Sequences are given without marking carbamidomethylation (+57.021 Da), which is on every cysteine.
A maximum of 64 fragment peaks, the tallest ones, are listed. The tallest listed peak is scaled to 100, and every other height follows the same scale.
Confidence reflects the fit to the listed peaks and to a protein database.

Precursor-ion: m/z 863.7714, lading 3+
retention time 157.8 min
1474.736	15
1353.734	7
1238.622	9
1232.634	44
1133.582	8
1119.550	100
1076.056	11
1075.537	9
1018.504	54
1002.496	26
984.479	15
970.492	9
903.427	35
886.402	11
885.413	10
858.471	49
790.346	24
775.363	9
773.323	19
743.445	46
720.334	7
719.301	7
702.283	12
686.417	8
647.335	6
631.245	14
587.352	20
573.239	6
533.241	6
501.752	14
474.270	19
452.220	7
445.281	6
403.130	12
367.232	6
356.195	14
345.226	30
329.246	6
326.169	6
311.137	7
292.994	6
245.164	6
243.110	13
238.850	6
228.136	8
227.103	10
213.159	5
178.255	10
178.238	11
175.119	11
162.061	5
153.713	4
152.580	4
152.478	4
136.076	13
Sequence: QSGM(ox)IDAALVLNQLTCN(deam)GVLEGIR - near certain
Molecular formula: C108H185N31O38S2
Precursor mass error: -0.6 ppm
Matched intensity: 75%
Cleavages seen: 16 of 23
Order not fixed by the main ion series: Q1-I5, D6-A7, N12-Q13, G22-I23
Matched peaks: y1 = 175.119 | y3 = 345.226 | y4 = 474.270 | y5 = 587.352 | y6 = 686.417 | y7 = 743.445 | y8 = 858.471 | y9 = 1018.504 | y10 = 1119.550 | y11 = 1232.634 | y13 = 1474.736 | b5 = 533.241 | b7 = 719.301 | b8 = 790.346 | b9 = 903.427 | b10 = 1002.496 | b4-NH3 = 403.130 | b6-NH3 = 631.245 | b7-NH3 = 702.283 | b8-NH3 = 773.323 | b9-H2O = 885.413 | b9-NH3 = 886.402 | b10-H2O = 984.479 | internal LV = 213.159 | internal LN = 228.136 | internal NQ = 243.110 | internal LNQ = 356.195

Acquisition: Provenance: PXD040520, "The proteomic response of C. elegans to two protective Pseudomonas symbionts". The sample analysed here came from Caenorhabditis elegans. The digesting enzyme was trypsin. Data were collected with HCD fragmentation on Orbitrap Fusion Lumos.